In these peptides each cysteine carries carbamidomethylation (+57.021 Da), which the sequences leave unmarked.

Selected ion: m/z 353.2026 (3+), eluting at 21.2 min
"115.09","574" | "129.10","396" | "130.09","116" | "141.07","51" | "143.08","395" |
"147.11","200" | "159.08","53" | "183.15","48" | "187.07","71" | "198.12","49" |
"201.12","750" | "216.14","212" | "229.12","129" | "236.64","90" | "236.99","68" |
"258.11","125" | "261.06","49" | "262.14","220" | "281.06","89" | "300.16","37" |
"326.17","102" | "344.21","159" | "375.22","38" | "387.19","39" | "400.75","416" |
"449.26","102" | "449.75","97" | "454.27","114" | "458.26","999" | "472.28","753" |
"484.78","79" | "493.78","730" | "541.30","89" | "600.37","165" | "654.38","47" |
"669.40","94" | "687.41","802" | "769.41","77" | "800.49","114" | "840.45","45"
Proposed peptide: AADLSKPIDK (confident)
Modifications: none | Error: +4.2 ppm | Matched intensity: 94% | From protein: WD repeat-containing protein 20 (WDR20, Q8TBZ3) | Residues whose order the peaks leave open: none
What each peak is: 147.11 (y1); 262.14 (y2); 375.22 (y3); 472.28 (y4); 236.64 (y4^2+); 600.37 (y5); 687.41 (y6); 344.21 (y6^2+); 800.49 (y7); 400.75 (y7^2+); 458.26 (y8^2+); 493.78 (y9^2+); 143.08 (b2); 258.11 (b3); 129.10 (y1-H2O); 130.09 (y1-NH3); 454.27 (y4-H2O); 669.40 (y6-H2O); 449.26 (y8-H2O^2+); 449.75 (y8-NH3^2+); 484.78 (y9-H2O^2+); 115.09 (a2); 159.08 (internal AD-CO); 187.07 (internal AD); 198.12 (internal SK-H2O); 201.12 (internal LS); 216.14 (internal SK); 229.12 (internal DL); 300.16 (internal ADL); 326.17 (internal PID); 387.19 (internal ADLS)

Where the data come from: In terms of species, the sample is from Homo sapiens. The peptides come from proteins digested with trypsin. How were the ions fragmented? By HCD.